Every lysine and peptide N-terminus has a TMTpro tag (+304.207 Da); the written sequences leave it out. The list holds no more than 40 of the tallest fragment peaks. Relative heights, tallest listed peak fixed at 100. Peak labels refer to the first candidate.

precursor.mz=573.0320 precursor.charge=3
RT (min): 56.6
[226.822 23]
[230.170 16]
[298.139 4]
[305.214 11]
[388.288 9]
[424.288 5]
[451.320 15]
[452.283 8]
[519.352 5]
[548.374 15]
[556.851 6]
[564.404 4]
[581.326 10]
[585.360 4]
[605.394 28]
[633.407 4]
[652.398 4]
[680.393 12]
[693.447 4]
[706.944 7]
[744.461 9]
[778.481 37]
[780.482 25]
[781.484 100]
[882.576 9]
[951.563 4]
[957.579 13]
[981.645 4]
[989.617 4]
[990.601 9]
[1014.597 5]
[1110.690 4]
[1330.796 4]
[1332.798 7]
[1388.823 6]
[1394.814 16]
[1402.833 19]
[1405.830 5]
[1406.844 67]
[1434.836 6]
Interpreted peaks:
y1 +K: 451.320
y2 +P: 548.374
y3 +G: 605.394
y4^2 +K: 519.352
y6^2 +EV: 633.407
b1 +F: 452.283
b2 +E: 581.326
b3 +V: 680.393
b4^2 +K: 556.851
b5^2 +G: 585.360
a1: 424.288
a3: 652.398
intact tag: 305.214
Candidate peptides:
1) FEVKGPK: confident
Formula: C62[13C]21H136N12[15N]6O19; Calculated mass: 1716.0756 Da; Share of listed intensity explained: 23%; Bond coverage: 6 of 6; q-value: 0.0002; Order not shown by the fragments: none

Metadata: The peptides come from proteins digested with trypsin. The mass spectrometer was Orbitrap Fusion Lumos.